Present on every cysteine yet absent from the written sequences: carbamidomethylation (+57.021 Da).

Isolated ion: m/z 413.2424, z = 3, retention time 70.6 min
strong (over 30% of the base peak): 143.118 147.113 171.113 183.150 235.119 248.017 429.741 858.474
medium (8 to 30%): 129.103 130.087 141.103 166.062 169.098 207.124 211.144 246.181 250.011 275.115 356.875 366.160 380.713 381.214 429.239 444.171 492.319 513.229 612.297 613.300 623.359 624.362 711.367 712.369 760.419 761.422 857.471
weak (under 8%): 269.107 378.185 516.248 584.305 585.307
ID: VAPLPHMFVVK 99%
Mods: none | Calculated mass: 1236.7053 Da | Error: +0.1 ppm | Intensity explained: 44% | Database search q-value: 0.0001 | Source protein: Succinate dehydrogenase [ubiquinone] iron-sulfur subunit, mitochondrial (CHLRE_06g264200v5, A8HX04) | Protein's organism: Chlamydomonas reinhardtii
Identified fragments: [(129.103, "y1-H2O"), (130.087, "y1-NH3"), (143.118, "a2"), (147.113, "y1"), (171.113, "b2"), (246.181, "y2"), (366.160, "PHM internal"), (378.185, "MFV internal"), (380.713, "y6++"), (429.239, "y7++"), (492.319, "y4"), (513.229, "PHMF internal"), (612.297, "PHMFV internal"), (623.359, "y5"), (711.367, "PHMFVV internal"), (760.419, "y6"), (857.471, "y7")]

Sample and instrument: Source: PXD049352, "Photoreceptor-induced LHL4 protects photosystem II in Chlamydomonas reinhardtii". Species: Chlamydomonas reinhardtii. The protein sample was treated with trypsin for digestion. Acquisition was done on Orbitrap Exploris 480.